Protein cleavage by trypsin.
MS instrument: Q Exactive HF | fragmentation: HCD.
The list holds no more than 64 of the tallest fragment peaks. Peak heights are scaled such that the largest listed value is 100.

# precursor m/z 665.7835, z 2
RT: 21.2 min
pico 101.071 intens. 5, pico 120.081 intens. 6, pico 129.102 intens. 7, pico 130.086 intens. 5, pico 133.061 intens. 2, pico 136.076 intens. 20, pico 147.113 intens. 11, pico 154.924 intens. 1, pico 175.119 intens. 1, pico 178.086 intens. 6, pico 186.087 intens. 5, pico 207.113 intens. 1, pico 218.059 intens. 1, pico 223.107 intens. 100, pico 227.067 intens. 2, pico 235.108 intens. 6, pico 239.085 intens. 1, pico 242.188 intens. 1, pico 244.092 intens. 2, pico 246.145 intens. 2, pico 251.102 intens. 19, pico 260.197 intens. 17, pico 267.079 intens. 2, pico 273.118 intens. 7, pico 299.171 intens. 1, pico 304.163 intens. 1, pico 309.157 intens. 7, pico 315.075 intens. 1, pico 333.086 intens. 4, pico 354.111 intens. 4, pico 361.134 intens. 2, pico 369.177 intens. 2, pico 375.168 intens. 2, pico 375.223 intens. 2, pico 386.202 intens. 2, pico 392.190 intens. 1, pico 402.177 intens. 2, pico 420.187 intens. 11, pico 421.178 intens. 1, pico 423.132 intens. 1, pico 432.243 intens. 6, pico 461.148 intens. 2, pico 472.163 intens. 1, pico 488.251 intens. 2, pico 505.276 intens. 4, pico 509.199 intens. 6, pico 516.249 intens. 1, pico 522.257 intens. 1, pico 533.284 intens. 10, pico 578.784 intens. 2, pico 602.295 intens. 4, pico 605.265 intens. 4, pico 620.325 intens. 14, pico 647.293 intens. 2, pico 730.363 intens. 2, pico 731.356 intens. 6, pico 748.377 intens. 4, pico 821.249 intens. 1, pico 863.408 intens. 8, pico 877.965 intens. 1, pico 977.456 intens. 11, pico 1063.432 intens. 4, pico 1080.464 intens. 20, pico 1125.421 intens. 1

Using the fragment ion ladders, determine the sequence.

Precursor neutral mass is 1329.552 Da (m/z 665.7835, charge state 2+).

Here is the y series, read from the C-terminus and starting from water plus a proton (19.018):
y1 147.113: +128.095 = K
y2 260.197: +113.084 = L/I
y3 375.223: +115.026 = D
y4 432.243: +57.020 = G
y6 620.325: +188.082 = tentatively S + T, order unknown
y7 748.377: +128.052 = Q
y8 863.408: +115.031 = D
y9 977.456: +114.048 = N
y10 1080.464: +103.008 = C
From the last y ion to the whole peptide (MH+): 250.10 = tentatively C + F, or S + Y, order unknown

For the b series, read from the N-terminus and start from a proton (1.007):
b2 251.102: +250.095 = tentatively C + F, or S + Y, order unknown
b3 354.111: +103.009 = C

Combined: [250.095 Da]CNDQ[188.082 Da]GDLK. These steps give only the mass of each gap. Read L as L or I.

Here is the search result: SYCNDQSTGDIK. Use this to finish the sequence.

250.095 = SY (calculated 250.095)
188.082 = ST (calculated 188.080)
The peptide's calculated mass is 1329.551 Da.

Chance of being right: 99%
Peak assignments:
101.071	imm. Q
129.102	y1-H2O
130.086	y1-NH3
136.076	imm. Y
147.113	y1
218.059	int(CN)
223.107	a2
239.085	int(YC-CO)
242.188	y2-H2O
244.092	int(DQ)
251.102	b2
260.197	y2
267.079	int(YC)
333.086	int(CND)
354.111	b3
361.134	int(STGD)
375.223	y3
432.243	y4
620.325	y6
731.356	y7-NH3
748.377	y7
863.408	y8
977.456	y9
1063.432	y10-NH3
1080.464	y10